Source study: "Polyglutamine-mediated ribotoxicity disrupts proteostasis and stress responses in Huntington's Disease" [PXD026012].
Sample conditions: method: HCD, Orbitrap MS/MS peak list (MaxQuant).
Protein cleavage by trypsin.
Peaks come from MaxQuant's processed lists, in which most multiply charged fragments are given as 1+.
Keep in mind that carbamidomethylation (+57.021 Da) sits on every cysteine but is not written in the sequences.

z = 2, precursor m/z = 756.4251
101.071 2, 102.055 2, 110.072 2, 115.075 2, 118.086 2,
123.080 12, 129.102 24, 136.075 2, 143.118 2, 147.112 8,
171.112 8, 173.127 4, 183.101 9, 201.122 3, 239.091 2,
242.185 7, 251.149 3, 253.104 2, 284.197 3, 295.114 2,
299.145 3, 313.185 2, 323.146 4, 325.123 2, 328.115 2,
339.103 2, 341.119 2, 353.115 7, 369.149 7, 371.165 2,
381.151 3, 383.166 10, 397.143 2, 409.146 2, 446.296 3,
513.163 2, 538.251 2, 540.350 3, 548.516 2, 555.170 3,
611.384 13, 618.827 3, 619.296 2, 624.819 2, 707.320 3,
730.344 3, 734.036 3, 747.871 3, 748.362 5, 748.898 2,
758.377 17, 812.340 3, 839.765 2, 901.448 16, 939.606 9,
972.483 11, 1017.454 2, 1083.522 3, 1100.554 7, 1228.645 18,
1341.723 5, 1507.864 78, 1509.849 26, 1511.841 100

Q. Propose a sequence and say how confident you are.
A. AVLKQAPDNEISVK, 99%

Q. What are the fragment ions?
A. 1511.841 is precursor, 129.102 is y1-H2O, 1228.645 is y11, 901.448 is y8, 611.384 is b6, 972.483 is y9, 147.112 is y1, 171.112 is b2, 1100.554 is y10, 1341.723 is y12, 1083.522 is y10-NH3, 284.197 is b3, 540.350 is b5, 446.296 is y4, 101.071 is imm Q, 624.819 is b12-H2O^2+, 143.118 is a2, 102.055 is imm E

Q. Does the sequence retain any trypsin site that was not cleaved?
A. 1 skipped, after K4.

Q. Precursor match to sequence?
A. The m/z should be 756.4250 in theory, so the error is +0.1 ppm.

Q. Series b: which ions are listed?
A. b2, b3, b5 and b6.